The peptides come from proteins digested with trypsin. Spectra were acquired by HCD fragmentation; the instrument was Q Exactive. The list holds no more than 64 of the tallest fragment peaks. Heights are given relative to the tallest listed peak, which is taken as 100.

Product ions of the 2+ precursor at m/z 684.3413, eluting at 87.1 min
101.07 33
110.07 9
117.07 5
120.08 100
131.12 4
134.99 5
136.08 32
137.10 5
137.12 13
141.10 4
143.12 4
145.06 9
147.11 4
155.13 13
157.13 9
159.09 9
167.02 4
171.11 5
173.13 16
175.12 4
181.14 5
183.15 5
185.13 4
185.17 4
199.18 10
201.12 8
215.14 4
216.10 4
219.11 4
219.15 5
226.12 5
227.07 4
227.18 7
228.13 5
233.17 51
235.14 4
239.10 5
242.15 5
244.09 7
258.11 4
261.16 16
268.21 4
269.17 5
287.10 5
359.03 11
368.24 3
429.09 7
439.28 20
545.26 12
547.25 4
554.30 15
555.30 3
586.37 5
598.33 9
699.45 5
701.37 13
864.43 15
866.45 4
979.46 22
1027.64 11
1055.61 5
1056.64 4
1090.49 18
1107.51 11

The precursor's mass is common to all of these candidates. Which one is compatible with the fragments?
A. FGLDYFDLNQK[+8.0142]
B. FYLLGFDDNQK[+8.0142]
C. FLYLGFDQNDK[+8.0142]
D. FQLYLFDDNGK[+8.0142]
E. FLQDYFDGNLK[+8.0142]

Which one? E, FLQDYFDGNLK[+8.0142]. b and y ion matches: 1 for A, 1 for B, 3 for C, 2 for D and 9 for E.

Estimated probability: 0.99
Interpreted peaks: 155.13: y1; 268.21: y2; 439.28: y4; 554.30: y5; 701.37: y6; 864.43: y7; 979.46: y8; 1107.51: y9; 261.16: b2; 137.12: y1-H2O; 1090.49: y9-NH3; 545.26: y9-H2O 2+; 233.17: a2; 216.10: int. QD-CO; 228.13: int. NL; 242.15: int. LQ; 244.09: int. QD; 287.10: int. DGN; 101.07: imm(Q); 120.08: imm(F); 136.08: imm(Y)